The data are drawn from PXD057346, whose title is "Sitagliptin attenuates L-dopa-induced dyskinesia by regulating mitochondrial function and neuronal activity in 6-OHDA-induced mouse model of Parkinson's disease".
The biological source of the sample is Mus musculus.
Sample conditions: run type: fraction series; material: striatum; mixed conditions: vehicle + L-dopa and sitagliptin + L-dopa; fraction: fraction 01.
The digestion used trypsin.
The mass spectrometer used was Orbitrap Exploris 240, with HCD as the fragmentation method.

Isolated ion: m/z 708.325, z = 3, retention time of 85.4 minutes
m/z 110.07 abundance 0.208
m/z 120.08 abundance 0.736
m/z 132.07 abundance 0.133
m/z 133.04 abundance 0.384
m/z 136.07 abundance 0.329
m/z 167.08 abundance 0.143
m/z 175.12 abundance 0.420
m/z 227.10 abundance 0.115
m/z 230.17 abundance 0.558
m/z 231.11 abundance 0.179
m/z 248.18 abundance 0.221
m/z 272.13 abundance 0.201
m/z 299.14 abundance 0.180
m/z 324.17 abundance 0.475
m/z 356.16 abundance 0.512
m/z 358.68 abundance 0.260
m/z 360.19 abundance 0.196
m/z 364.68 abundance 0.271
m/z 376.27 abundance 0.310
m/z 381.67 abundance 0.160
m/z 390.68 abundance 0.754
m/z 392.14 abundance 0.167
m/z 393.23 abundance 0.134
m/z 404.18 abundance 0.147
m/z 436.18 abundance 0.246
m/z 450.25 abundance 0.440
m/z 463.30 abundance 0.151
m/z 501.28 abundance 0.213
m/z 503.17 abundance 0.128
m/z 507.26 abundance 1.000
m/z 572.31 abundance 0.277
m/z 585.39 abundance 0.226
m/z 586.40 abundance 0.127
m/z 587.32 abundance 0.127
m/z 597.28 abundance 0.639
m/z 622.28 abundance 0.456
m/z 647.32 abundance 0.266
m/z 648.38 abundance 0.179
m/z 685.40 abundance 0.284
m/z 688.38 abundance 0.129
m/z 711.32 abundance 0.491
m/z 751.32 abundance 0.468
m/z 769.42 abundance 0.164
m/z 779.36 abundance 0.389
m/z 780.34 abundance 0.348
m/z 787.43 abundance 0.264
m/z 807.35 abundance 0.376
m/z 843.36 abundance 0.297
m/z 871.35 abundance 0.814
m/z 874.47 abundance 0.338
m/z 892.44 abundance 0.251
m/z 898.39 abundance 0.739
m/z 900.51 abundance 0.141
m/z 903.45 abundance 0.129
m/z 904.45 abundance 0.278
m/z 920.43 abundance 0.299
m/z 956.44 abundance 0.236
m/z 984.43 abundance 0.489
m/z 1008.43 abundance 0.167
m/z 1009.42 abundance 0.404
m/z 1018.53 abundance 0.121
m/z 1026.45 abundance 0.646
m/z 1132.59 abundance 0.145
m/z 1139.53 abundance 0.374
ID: [TMT6plex]-YGM[Oxidation]NC[Carbamidomethyl]LIQFEDFANR
Assignment confidence: confident
Next best: none
Chemical formula: C90[13C]4H140N23[15N]O28S2 | Monoisotopic mass: 2121.9815 Da | Explained intensity: 57% | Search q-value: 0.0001 | Protein: NADP-dependent malic enzyme (Me1, P06801) | Location: 236-250 | Measured neutral mass: 2121.953 Da | Order not fixed by the main ion series: A13-N14
Fragment ions:
175.12 → y1+
360.19 → y3+
507.26 → y4+
622.28 → y5+
751.32 → y6+
898.39 → y7+
1026.45 → y8+
1139.53 → y9+
393.23 → b1+
450.25 → b2+
597.28 → b3+
711.32 → b4+
871.35 → b5+
984.43 → b6+
272.13 → y2-NH3+
1008.43 → y8-H2O+
1009.42 → y8-NH3+
647.32 → b4-CH4SO+
807.35 → b5-CH4SO+
920.43 → b6-CH4SO+
843.36 → a5+
956.44 → a6+
392.14 → int. FED
120.08 → F immonium
133.04 → C(cam) immonium
136.07 → Y immonium
230.17 → tag ion